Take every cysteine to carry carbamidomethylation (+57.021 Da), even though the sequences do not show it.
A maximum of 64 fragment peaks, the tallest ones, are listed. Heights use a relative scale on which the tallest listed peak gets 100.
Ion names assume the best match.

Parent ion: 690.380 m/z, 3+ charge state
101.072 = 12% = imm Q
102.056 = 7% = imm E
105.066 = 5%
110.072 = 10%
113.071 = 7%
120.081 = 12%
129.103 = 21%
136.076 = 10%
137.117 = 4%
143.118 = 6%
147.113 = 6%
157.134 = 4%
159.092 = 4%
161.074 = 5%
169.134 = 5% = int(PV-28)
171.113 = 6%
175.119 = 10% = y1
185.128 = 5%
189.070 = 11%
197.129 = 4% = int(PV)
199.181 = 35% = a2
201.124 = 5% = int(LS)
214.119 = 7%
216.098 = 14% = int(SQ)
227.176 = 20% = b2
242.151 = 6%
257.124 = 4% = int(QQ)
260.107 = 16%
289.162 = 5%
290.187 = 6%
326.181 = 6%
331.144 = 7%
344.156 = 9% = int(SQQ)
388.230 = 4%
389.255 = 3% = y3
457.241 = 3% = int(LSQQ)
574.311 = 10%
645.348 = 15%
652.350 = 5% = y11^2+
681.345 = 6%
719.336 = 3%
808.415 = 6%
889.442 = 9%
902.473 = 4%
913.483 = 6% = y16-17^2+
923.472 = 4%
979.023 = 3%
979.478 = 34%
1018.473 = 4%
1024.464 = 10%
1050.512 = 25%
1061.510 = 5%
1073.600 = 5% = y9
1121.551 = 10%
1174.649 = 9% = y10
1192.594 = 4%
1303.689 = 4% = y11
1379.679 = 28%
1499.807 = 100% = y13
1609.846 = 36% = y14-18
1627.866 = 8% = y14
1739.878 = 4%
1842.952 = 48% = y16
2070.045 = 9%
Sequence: ILSQQPVETEEANKLITR (good, 90%)
Mods: none
Theoretical neutral mass: 2068.1164 Da
Bond coverage: 8 of 17
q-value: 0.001
Organism: Gallus gallus
Precursor neutral mass: 2068.118 Da
Order taken from the database: S3-Q4, P6-V7, E10-L15, I16-T17

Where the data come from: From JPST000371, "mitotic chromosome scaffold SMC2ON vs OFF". Sample from Gallus gallus. The enzyme used for digestion was trypsin. Mass spectrometer: LTQ Orbitrap Velos.